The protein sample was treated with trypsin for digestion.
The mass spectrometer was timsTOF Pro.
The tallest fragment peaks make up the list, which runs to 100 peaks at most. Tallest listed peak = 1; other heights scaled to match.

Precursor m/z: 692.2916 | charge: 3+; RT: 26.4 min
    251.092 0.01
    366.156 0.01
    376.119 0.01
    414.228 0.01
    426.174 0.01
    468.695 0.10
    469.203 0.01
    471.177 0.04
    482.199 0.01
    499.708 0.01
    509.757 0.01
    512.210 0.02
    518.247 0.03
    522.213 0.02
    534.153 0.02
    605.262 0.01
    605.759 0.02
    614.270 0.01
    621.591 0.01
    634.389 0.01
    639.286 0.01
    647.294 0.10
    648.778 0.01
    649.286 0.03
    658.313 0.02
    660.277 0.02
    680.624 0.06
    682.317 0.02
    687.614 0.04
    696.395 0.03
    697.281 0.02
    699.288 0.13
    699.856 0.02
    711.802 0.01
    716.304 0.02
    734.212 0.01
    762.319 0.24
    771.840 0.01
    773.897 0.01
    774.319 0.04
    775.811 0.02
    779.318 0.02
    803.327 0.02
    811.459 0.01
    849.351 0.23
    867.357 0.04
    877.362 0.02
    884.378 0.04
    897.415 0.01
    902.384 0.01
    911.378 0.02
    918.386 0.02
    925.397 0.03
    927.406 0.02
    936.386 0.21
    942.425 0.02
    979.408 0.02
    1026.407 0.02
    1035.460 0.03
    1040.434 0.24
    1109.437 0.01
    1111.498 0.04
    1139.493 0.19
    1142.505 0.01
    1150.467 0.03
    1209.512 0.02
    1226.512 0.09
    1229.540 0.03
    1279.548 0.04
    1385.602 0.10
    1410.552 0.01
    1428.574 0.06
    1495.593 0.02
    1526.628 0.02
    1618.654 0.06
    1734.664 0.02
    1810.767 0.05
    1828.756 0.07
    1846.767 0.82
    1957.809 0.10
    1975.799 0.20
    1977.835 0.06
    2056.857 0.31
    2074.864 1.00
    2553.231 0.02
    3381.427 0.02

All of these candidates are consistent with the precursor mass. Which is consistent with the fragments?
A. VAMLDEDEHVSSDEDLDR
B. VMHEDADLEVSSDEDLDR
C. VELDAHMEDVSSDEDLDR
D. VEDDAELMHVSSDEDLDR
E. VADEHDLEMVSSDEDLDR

Option C. b and y ions matched: 14 for A, 15 for B, 20 for C, 14 for D and 13 for E.

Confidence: high, 99%
Peak annotations:
mz,ion
468.695,y_8²⁺
518.247,y_4
647.294,y_5
697.281,y_12-NH3²⁺
762.319,y_6
774.319,y_13²⁺
779.318,b_14²⁺
849.351,y_7
867.357,y_15²⁺
884.378,b_16-H2O²⁺
918.386,y_8-H2O
925.397,b_8
936.386,y_8
979.408,y_17-H2O²⁺
1035.460,y_9
1040.434,b_9
1111.498,a_10
1139.493,b_10
1150.467,y_10
1226.512,b_11
1410.552,y_12
1428.574,b_13
1618.654,y_14
1828.756,y_16-H2O
1846.767,y_16
1957.809,y_17-H2O
1975.799,y_17
2074.864,precursor